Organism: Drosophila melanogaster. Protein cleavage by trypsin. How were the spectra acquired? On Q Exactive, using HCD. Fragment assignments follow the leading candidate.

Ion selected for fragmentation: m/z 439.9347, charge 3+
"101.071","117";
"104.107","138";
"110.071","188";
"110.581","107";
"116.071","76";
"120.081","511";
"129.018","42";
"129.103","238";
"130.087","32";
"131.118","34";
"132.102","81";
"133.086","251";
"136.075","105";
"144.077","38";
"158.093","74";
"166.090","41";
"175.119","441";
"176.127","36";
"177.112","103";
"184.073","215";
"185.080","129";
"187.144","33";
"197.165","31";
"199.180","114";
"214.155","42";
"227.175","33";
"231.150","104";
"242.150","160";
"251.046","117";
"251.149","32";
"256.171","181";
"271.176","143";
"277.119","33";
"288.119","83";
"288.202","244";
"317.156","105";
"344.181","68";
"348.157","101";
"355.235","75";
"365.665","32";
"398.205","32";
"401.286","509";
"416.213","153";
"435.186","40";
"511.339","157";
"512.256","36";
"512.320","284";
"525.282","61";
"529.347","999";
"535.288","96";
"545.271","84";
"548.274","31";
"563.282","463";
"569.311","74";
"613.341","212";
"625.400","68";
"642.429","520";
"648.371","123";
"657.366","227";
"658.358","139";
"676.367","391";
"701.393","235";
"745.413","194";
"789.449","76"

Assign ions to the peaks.
* 101.071 = imm(Q)
* 120.081 = imm(F)
* 158.093 = y1-NH3
* 175.119 = y1
* 199.180 = int(LL-CO)
* 214.155 = int(LQ-CO)
* 227.175 = int(LL)
* 242.150 = int(LQ)
* 271.176 = y2-NH3
* 277.119 = int(EF)
* 288.119 = int(SAE)
* 288.202 = y2
* 348.157 = int(AEF)
* 355.235 = int(LLQ)
* 398.205 = b4-H2O
* 401.286 = y3
* 416.213 = b4
* 435.186 = int(SAEF)
* 512.320 = y4-NH3
* 529.347 = y4
* 535.288 = a5
* 545.271 = b5-H2O
* 563.282 = b5
* 625.400 = y5-NH3
* 642.429 = y5
* 648.371 = a6
* 658.358 = b6-H2O
* 676.367 = b6
* 789.449 = b7

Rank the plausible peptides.
KSAEFLLQLLR (very strong)

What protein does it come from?
Large ribosomal subunit protein uL22 (RpL17, Q9W3W8), residues 86 to 96.

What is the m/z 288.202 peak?
The ion y2 gives the peak at m/z 288.202; it corresponds to the last 2 residues (LR), charge 1+.